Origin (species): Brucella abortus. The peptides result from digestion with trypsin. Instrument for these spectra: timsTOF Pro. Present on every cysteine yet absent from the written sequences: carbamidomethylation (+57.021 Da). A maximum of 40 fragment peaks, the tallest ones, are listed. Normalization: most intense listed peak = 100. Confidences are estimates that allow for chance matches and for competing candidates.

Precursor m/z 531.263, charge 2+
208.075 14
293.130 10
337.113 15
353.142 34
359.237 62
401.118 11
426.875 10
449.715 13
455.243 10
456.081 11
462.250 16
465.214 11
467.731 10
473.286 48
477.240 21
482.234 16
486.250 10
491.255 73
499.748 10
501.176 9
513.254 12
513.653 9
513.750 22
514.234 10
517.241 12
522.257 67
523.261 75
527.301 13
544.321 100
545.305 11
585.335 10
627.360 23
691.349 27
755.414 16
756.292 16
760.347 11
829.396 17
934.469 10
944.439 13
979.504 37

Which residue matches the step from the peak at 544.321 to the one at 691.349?
Taking the difference yields 147.028, in agreement with methionine (M) with oxidation, residue mass 147.035.

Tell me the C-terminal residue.
Arginine, written R.

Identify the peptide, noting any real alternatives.
QNQM[+15.9949]ANAIR
Chance of being right: 0.99

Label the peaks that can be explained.
544.321 y5+; 522.257 parent-H2O++; 359.237 y3+; 473.286 y4+; 691.349 y6+; 627.360 y6-CH4SO+; 755.414 y7-CH4SO+; 527.301 y5-NH3+; 501.176 b4-NH3+